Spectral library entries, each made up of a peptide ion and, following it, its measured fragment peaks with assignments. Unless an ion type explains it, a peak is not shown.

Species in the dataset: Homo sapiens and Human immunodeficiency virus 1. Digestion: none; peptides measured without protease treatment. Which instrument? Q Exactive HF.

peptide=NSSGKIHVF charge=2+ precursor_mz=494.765
72.081	100	imm V
84.081	62	imm K-NH3
86.097	66	imm L/I
110.071	27	imm H
120.081	33	imm F
157.061	17	int(SS-H2O)
166.086	29	y1+
174.087	43	a2+
175.071	4	int(SS)
184.072	3	b2-H2O+
185.056	3	b2-NH3+
186.124	3	int(GK)
202.082	45	b2+
237.135	8	int(HV)
251.150	8	int(IH)
265.155	29	y2+
271.103	4	b3-H2O+
350.219	5	int(IHV)
402.214	15	y3+
436.267	4	int(GKIH)
485.759	6	precursor-H2O++
515.298	9	y4+
696.377	4	a7+
700.414	18	y6+
707.346	17	b7-NH3+
724.373	54	b7+
787.445	41	y7+
795.443	15	a8+
806.415	9	b8-NH3+
823.442	11	b8+
874.477	35	y8+
988.520	36	precursor+
Probability correct: 0.99

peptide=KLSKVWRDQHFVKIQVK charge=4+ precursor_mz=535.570
147.113	9	y1+
246.181	4	y2+
487.324	11	y4+
531.313	8	precursor-NH3++++
615.419	23	y5+
714.487	24	y6+
861.555	22	y7+
996.561	7	b8-NH3+
1013.588	11	b8+
1070.130	60	precursor++
1126.673	8	y9+
1250.712	15	a10+
1261.678	20	b10-NH3+
1278.707	28	b10+
1397.780	8	a11+
1408.749	8	b11-NH3+
1425.772	8	b11+
1507.820	6	b12-NH3+
1524.843	13	b12+
1583.880	15	y12+
1682.949	15	y13+
1811.040	3	y14+
1880.054	10	y15-H2O+
1898.074	90	y15+
1993.145	22	b16+
2011.158	100	y16+
Probability correct: 0.99

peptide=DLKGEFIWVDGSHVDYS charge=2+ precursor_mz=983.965
136.074	5	imm Y
201.123	12	a2+
229.118	4	b2+
237.135	4	int(HV)
242.186	3	int(LK)
269.113	5	y2+
282.119	5	int(GSH)
315.166	5	int(KGE)
334.140	7	int(GEF)
339.203	7	b3-H2O+
352.162	4	int(HVD)
357.213	5	b3+
381.188	6	int(GSHV)
396.224	6	b4-H2O+
397.147	4	int(DGSH)
414.235	12	b4+
447.224	9	int(GEFI)
462.235	10	int(KGEF)
515.283	4	a5+
543.277	27	b5+
620.268	21	y5+
662.351	5	a6+
690.346	27	b6+
707.298	5	y6+
746.310	6	y7-H2O+
764.321	33	y7+
775.435	10	a7+
785.419	5	b7-H2O+
803.429	45	b7+
861.338	4	y8-H2O+
879.348	39	y8+
961.516	5	a8+
971.500	3	b8-H2O+
978.417	35	y9+
989.510	18	b8+
1088.578	21	b9+
1146.485	8	y10-H2O+
1164.496	91	y10+
1203.606	25	b10+
1277.581	31	y11+
1329.647	5	b12-H2O+
1347.660	12	b12+
1424.649	31	y12+
1456.722	13	a13+
1466.705	18	b13-H2O+
1484.719	41	b13+
1553.692	8	y13+
1555.792	10	a14+
1583.795	26	b14+
1592.704	4	y14-H2O+
1610.715	53	y14+
1680.799	8	b15-H2O+
1698.812	63	b15+
1738.807	28	y15+
1833.880	16	y16-H2O+
1843.858	3	b16-H2O+
1851.890	16	y16+
1861.874	26	b16+
1966.920	100	precursor+
Probability correct: 0.99

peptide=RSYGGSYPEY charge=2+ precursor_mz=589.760
84.045	6	imm E-H2O
102.055	3	imm E
136.076	44	imm Y
182.081	36	y1+
199.108	20	int(PE-CO)
227.103	62	int(PE)
293.113	10	y2-H2O+
311.124	3	y2+
390.166	11	y3-H2O+
408.176	54	y3+
521.247	2	b5+
571.243	3	y4+
580.283	3	a6+
608.278	17	b6+
743.347	59	a7+
753.331	7	b7-H2O+
771.341	100	b7+
969.441	10	a9+
997.437	27	b9+
Probability correct: 0.99